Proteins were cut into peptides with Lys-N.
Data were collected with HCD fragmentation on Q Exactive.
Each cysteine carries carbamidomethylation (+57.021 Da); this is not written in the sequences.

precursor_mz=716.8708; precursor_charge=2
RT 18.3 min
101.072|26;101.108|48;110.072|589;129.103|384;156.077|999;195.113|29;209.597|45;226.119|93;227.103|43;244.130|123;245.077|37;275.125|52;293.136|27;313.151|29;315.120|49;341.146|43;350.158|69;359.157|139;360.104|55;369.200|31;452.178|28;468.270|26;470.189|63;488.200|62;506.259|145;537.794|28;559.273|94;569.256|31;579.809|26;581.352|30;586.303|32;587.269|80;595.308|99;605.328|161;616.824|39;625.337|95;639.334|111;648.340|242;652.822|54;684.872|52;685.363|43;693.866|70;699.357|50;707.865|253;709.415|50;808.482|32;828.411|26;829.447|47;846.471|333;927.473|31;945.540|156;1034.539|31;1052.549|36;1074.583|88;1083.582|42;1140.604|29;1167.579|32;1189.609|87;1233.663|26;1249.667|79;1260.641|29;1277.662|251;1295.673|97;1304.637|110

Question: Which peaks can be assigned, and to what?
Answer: 101.07 immonium Q, 101.11 a1, 110.07 immonium H, 156.08 y1, 226.12 b2-H2O, 227.10 b2-NH3, 244.13 b2, 245.08 int DE, 275.13 y2-H2O, 293.14 y2, 341.15 b3-H2O, 350.16 y3, 359.16 b3, 360.10 int DDE, 470.19 b4-H2O, 488.20 b4, 506.26 y4, 537.79 y9^2, 559.27 a5, 569.26 b5-H2O, 586.30 y10-H2O^2, 587.27 b5, 595.31 y10^2, 605.33 y5, 639.33 b11^2, 652.82 y11^2, 707.87 prec-H2O^2, 828.41 b7, 829.45 y7-NH3, 846.47 y7, 927.47 b8, 945.54 y8, 1074.58 y9, 1083.58 b9, 1140.60 b10, 1189.61 y10, 1249.67 a11, 1260.64 b11-NH3, 1277.66 b11, 1304.64 y11

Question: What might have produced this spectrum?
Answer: KDDEVQLVRGHH
Match confidence: very high
Other possibilities: none

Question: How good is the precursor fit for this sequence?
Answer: Theory gives m/z 716.8682; the error is then +3.6 ppm.